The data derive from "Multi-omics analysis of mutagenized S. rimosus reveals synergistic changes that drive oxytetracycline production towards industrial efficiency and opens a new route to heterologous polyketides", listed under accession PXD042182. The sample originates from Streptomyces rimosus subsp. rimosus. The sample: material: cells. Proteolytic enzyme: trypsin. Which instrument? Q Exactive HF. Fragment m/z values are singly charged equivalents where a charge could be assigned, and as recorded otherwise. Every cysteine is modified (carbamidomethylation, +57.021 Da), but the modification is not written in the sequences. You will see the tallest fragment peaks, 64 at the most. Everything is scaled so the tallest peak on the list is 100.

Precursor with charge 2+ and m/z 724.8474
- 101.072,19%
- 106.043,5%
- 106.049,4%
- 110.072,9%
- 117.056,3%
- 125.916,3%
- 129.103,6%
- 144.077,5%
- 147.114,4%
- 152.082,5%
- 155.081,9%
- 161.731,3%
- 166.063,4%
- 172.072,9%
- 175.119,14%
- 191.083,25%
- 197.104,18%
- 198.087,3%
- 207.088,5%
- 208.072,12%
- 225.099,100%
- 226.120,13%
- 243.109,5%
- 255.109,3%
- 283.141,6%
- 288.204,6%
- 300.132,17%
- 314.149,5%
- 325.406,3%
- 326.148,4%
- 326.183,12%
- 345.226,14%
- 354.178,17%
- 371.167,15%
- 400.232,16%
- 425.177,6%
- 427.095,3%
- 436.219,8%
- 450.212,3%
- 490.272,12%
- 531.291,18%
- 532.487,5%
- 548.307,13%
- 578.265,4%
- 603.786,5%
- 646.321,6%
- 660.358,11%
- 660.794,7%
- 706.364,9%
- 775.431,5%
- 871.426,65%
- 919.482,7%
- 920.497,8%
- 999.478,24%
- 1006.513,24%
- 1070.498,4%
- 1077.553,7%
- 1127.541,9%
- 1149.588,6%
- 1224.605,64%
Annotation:
mz,ion
175.119,y1+ +R
345.226,y3+ +VA
531.291,y5+ +AD
646.321,y6+ +D
871.426,y8+ +PQ
436.219,y8++
999.478,y10+ +GA
1127.541,y12+ +GA
1224.605,y13+ +P
225.099,b2+ +SH
450.212,b5+ +PGA
578.265,b7+ +GA
207.088,b2-H2O+
197.104,a2+
155.081,internal PG
226.120,internal PQ
283.141,internal PGAG
354.178,internal GAPQ
101.072,imm Q
110.072,imm H
ID: SHPGAGAPQDADVAR [near certain, 99%]
Modifications: none
Precursor error: -0.1 ppm
Matched intensity: 58%
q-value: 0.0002
Source protein: Oxygen regulatory protein NreC (nreC7, A0ABY3ZCQ5)
Residues: 135-149
Species: Streptomyces rimosus